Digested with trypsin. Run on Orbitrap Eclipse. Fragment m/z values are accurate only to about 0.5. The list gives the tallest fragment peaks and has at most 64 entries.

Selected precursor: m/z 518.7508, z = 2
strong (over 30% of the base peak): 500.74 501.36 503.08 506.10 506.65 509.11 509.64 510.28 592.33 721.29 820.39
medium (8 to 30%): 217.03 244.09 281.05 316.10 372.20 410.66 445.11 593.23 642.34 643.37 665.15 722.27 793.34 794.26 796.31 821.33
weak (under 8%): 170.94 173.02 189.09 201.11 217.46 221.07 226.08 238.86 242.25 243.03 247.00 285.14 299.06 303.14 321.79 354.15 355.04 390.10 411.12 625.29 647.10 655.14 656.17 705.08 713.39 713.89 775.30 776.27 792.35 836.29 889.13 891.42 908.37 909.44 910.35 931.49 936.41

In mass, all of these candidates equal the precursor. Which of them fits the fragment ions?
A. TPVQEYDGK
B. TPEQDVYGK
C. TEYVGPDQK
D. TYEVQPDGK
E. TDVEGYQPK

TDVEGYQPK (E).

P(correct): 99%
Peak assignments:
| m/z | ion |
|---|---|
| 244.09 | y2 |
| 372.20 | y3 |
| 592.33 | y5 |
| 721.29 | y6 |
| 820.39 | y7 |
| 410.66 | y7(2+) |
| 217.03 | b2 |
| 316.10 | b3 |
| 445.11 | b4 |
| 665.15 | b6 |
| 793.34 | b7 |
| 226.08 | y2-H2O |
| 354.15 | y3-H2O |
| 775.30 | b7-H2O |
| 776.27 | b7-NH3 |
| 189.09 | a2 |
| 509.64 | precursor-H2O(2+) |
| 593.23 | y5+i |
| 722.27 | y6+i |
| 794.26 | b7+i |
| 821.33 | y7+i |